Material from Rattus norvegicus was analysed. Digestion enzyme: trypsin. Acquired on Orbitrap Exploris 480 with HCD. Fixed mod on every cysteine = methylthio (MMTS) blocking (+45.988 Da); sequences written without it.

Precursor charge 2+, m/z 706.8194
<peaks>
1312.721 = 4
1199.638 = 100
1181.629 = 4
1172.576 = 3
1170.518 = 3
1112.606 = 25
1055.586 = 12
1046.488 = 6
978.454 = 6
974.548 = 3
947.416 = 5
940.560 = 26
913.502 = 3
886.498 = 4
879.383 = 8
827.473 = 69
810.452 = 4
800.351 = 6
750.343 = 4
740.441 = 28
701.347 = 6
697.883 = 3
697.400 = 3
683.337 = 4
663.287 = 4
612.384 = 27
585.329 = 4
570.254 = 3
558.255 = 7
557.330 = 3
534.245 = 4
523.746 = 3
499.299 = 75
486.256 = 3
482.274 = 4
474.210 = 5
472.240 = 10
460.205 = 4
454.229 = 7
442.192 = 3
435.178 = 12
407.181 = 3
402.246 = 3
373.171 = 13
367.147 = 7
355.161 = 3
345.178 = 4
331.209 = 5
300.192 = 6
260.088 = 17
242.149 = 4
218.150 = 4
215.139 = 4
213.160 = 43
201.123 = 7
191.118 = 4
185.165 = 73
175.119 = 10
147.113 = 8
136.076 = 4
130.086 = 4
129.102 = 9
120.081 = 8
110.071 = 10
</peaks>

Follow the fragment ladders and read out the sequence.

A precursor at m/z 706.8194 with charge 2+ means a neutral mass of 1411.624 Da.

y series, read from the C-terminus, beginning at water plus a proton (19.018):
y1 147.113: +128.095 = K
y2 218.150: +71.037 = A
y3 367.147: +148.997 = C(+45.99)
y 750.343: +383.196 = an unassigned stretch
y 879.383: +129.040 = E
y 978.454: +99.071 = V
Remaining mass between the last y ion and MH+: 434.18 = an unassigned stretch

From a start of one proton (1.007), the b ions read from the N-terminal end:
b 435.178: +434.171 = an unassigned stretch
b 534.245: +99.067 = V
b 663.287: +129.042 = E
b 800.351: +137.064 = H
b 947.416: +147.065 = F
b 1046.488: +99.072 = V
MH+ less water exceeds the last b ion by 348.13, corresponding to an unassigned stretch

Partial sequence: [gap 434.171]VEHFVCAK.

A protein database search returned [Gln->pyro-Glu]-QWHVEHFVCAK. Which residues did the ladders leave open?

434.171 = [Gln->pyro-Glu]-QWH (calculated 434.170)
Calculated mass 1411.617 Da; observed 1411.624 Da.

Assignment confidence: 0.99
What each peak is: 435.178 -> b3+, 110.071 -> H immonium, 129.102 -> y1-H2O+, 879.383 -> y7+, 147.113 -> y1+, 120.081 -> F immonium, 367.147 -> y3+, 201.123 -> y2-NH3+, 558.255 -> y9++, 800.351 -> b6+, 978.454 -> y8+, 1046.488 -> b8+, 474.210 -> b7++, 947.416 -> b7+, 663.287 -> b5+, 218.150 -> y2+, 130.086 -> y1-NH3+, 750.343 -> y6+, 534.245 -> b4+, 523.746 -> b8++, 407.181 -> a3+